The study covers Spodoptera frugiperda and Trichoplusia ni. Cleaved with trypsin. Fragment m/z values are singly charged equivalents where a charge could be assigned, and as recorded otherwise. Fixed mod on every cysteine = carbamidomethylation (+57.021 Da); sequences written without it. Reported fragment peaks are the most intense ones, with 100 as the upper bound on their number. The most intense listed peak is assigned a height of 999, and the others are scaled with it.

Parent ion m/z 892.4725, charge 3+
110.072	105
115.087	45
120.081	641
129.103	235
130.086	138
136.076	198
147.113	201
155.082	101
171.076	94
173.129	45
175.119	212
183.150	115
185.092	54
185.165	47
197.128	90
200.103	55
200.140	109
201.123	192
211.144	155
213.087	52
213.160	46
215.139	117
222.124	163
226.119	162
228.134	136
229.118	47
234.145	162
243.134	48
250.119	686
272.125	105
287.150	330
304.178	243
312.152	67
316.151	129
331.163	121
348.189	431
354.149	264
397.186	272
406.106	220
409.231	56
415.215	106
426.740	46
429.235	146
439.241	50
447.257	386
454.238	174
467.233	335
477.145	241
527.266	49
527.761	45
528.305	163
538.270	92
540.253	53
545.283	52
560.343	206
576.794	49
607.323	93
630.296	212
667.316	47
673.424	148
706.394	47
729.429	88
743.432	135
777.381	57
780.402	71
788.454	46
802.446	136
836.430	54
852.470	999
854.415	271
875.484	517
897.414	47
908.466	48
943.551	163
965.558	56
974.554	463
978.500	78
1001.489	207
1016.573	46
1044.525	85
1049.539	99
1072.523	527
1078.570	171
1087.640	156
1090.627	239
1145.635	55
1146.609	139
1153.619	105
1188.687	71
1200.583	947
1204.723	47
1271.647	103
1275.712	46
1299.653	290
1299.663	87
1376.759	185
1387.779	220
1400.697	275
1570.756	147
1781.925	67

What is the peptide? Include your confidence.
FRPGPPSDFAQVTSTLVSDIIVNSK
Estimated confidence: confident, 99%

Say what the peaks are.
imm. F	120.081
y1-18	129.103
y1-17	130.086
y1	147.113
int. PG	155.082
int. VT-28	173.129
int. PS	185.092
int. LV-28	185.165
int. TL-18	197.128
int. AQ	200.103
int. QV-28	200.140
int. VT	201.123
int. LV	213.160
int. TL	215.139
int. QV	228.134
int. DI	229.118
y2	234.145
b2-17	287.150
b2	304.178
int. SDI	316.151
y3-17	331.163
y3	348.189
int. SDII	429.235
y4	447.257
b10-18(2+)	527.761
y5	560.343
y6	673.424
y7	788.454
y15(2+)	802.446
b8	854.415
y8	875.484
y9	974.554
b9	1001.489
a10	1044.525
b20-18(2+)	1049.539
b10	1072.523
y10	1087.640
y11	1188.687
b11	1200.583
a12	1271.647
y12	1275.712
b12	1299.653
y13	1376.759
b13	1400.697
b15-18	1570.756

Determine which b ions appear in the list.
b2, b8, b9, b10, b11, b12 and b13.

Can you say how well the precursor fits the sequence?
The theoretical value, m/z 892.4728, yields a relative error of -0.4 ppm.

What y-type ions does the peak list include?
y1, y2, y3, y4, y5, y6, y7, y8, y9, y10, y11, y12, y13 and y15.